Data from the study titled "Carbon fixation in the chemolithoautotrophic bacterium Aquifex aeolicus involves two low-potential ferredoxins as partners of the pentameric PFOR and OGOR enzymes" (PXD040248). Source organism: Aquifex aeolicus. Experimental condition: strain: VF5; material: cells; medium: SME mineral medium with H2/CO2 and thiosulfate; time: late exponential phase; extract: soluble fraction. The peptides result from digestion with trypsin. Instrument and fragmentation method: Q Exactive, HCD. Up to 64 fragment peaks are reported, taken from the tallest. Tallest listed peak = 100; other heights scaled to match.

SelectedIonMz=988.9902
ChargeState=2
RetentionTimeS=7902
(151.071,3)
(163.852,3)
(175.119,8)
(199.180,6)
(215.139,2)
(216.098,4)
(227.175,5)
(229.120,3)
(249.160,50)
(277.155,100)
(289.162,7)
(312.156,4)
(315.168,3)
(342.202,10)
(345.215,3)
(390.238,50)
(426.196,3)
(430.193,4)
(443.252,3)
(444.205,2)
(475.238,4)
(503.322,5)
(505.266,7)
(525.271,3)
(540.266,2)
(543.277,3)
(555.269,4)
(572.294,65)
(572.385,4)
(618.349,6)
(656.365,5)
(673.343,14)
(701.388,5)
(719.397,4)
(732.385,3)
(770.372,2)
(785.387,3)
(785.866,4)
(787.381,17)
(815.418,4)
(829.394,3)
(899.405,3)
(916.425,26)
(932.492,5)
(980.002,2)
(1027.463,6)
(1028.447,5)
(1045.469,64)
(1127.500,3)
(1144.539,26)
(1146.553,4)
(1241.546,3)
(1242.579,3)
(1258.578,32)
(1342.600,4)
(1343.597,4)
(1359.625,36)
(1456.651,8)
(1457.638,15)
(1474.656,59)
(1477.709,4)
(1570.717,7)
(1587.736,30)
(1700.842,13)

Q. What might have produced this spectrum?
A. LYLLDTNVEENTPWNR, very high

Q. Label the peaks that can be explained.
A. 175.119 -> y1, 199.180 -> int LL-CO, 216.098 -> int TN, 227.175 -> int LL, 229.120 -> int LD, 249.160 -> a2, 277.155 -> b2, 289.162 -> y2, 315.168 -> int TNV, 342.202 -> int LLD, 390.238 -> b3, 430.193 -> int DTNV, 443.252 -> int LLDT, 444.205 -> int LDTN, 475.238 -> y3, 503.322 -> b4, 505.266 -> int YLLD, 555.269 -> y4-NH3, 572.294 -> y4, 618.349 -> b5, 673.343 -> y5, 701.388 -> b6-H2O, 719.397 -> b6, 785.866 -> y13-NH3^2+, 787.381 -> y6, 899.405 -> y7-NH3, 916.425 -> y7, 1027.463 -> y8-H2O, 1028.447 -> y8-NH3, 1045.469 -> y8, 1127.500 -> y9-NH3, 1144.539 -> y9, 1241.546 -> y10-NH3, 1258.578 -> y10, 1342.600 -> y11-NH3, 1343.597 -> y11-NH3 isotope, 1359.625 -> y11, 1456.651 -> y12-H2O, 1457.638 -> y12-NH3, 1474.656 -> y12, 1570.717 -> y13-NH3, 1587.736 -> y13

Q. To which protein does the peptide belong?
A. Glycogen phosphorylase (glgP, O66932), residues 202 to 217.

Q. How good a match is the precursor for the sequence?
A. We calculate m/z 988.9893, so the error is +1.0 ppm.